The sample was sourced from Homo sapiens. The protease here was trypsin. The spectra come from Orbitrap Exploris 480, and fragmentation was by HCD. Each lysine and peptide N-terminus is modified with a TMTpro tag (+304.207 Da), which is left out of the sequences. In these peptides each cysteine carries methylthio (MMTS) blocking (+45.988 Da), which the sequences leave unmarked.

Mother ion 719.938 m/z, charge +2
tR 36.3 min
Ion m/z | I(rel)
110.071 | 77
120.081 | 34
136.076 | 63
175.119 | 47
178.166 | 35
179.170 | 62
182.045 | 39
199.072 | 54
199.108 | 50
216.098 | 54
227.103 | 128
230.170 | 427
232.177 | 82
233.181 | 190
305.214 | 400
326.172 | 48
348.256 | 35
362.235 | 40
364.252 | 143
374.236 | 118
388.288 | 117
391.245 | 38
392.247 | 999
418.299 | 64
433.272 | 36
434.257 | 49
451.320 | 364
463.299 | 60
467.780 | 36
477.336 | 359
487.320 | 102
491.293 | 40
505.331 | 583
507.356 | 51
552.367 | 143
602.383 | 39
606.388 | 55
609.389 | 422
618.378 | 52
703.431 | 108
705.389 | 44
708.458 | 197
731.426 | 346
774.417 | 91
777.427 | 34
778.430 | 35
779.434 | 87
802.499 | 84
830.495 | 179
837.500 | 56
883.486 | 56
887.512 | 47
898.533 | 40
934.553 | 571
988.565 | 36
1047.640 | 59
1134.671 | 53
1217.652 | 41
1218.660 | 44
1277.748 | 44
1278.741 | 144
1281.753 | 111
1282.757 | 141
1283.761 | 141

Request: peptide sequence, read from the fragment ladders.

Taking the precursor at m/z 719.938 with its charge of 2+, we get a neutral mass of 1437.861 Da.

The y ladder begins at 19.018 (water plus a proton) and is read from the C-terminus:
y1 451.320: +432.302 = K(+304.21)
y2 552.367: +101.047 = T
y3 609.389: +57.022 = G
y4 708.458: +99.069 = V
y5 837.500: +129.042 = E
y6 934.553: +97.053 = P
y7 1047.640: +113.087 = L/I
The last y ion falls 391.23 short of MH+, which corresponds to S with the terminal +304.21

The b series is read from the N-terminus and starts from a proton (1.007):
b1 392.247: +391.240 = S with the terminal +304.21
b2 505.331: +113.084 = L/I
b3 602.383: +97.052 = P
b4 731.426: +129.043 = E
b5 830.495: +99.069 = V
b6 887.512: +57.017 = G
b7 988.565: +101.053 = T
From the final b ion to the whole peptide (MH+ minus water): 432.29 = K(+304.21)

Peptide match SLPEVGTK; calc. mass 1437.869 Da. The mass differences alone cannot distinguish L from I.

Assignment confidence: very high
Annotated peaks: {"b1": 392.247, "b2": 505.331, "y6": 934.553, "y3": 609.389, "intact tag": 305.214, "y1": 451.320, "a2": 477.336, "b4": 731.426, "y4": 708.458, "b5": 830.495, "a1": 364.252, "y2": 552.367, "int PE": 227.103, "a4": 703.431, "b2-H2O": 487.320, "a5": 802.499, "y7": 1047.640, "y5": 837.500, "int PE-CO": 199.108, "int PEV": 326.172, "b6": 887.512, "b3": 602.383, "b7": 988.565, "y6^2": 467.780}